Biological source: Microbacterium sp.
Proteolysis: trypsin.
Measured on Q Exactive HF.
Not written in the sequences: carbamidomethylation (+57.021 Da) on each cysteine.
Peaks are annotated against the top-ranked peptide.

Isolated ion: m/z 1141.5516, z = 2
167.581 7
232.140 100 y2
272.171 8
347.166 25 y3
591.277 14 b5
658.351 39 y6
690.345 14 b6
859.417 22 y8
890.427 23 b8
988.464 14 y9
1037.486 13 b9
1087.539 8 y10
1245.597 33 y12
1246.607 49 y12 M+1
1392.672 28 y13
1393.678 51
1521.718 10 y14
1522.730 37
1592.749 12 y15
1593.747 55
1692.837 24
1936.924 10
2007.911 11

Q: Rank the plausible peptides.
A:
1) KFAEDVAEFGTVESNPTIDGR 99%

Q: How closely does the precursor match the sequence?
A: m/z calculated: 1141.5504. Resulting error: +1.0 ppm.

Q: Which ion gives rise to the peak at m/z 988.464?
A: At m/z 988.464 the ion is y9, which denotes the last 9 residues (ESNPTIDGR), charge 1+.